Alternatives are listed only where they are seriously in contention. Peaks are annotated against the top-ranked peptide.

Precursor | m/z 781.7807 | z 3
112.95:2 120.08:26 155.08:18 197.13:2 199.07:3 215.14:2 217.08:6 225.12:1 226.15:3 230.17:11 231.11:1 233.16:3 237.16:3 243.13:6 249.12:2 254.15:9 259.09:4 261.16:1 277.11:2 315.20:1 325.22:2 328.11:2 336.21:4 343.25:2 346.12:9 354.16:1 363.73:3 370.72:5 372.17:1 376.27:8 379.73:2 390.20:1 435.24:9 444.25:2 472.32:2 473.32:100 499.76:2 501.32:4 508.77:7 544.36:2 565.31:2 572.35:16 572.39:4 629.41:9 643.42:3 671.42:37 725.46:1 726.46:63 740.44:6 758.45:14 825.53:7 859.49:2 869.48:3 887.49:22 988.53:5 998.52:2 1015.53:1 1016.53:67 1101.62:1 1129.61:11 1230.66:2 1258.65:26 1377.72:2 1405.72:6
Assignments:
- y1 +K(tmt), 376.27
- y2 +P, 473.32
- y2^2, 237.16
- y3 +V, 572.39
- y4 +G, 629.41
- y5 +P, 726.46
- y5^2, 363.73
- y6 +V, 825.53
- b1 +(tmt)-L, 343.25
- b3 +GT, 501.32
- b4 +A, 572.35
- b5 +V, 671.42
- b6 +S, 758.45
- b7 +E, 887.49
- b8 +E, 1016.53
- b9 +I, 1129.61
- b10 +E, 1258.65
- b11 +F, 1405.72
- b6-18, 740.44
- b7-18, 869.48
- b8-18, 998.52
- a4, 544.36
- a5, 643.42
- a7, 859.49
- a8, 988.53
- a9, 1101.62
- a10, 1230.66
- a11, 1377.72
- int(PG), 155.08
- int(VP), 197.13
- int(SE-18), 199.07
- int(EI-28), 215.14
- int(SE), 217.08
- int(EI-18), 225.12
- int(FI-28), 233.16
- int(EI), 243.13
- int(EF-28), 249.12
- int(VPG), 254.15
- int(EE), 259.09
- int(FI), 261.16
- int(EF), 277.11
- int(SEE-18), 328.11
- int(SEE), 346.12
- int(EEI-18), 354.16
- int(EEI), 372.17
- int(IEF), 390.20
- immonium F, 120.08
- intact tag, 230.17
Candidate peptides:
1. (tmt)-LGTAVSEEIEFIVPGVPK(tmt) [very high]
Modified residues: a TMT 6/10/11-plex tag on the N-terminus and a TMT 6/10/11-plex tag on K18
Monoisotopic mass: 2342.3503 Da
Precursor mass error: -12.8 ppm
Bond coverage: 16 of 17
Source protein: Neural cell adhesion molecule L1-like protein (Chl1, P70232)
Location: 115-132
Protein's organism: Mus musculus

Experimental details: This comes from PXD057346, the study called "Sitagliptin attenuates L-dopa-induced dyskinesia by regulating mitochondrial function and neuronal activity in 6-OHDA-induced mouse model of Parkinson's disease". The sample was prepared from Mus musculus. The protease here was trypsin. For these measurements the instrument was Orbitrap Exploris 240 and fragmentation was done by HCD.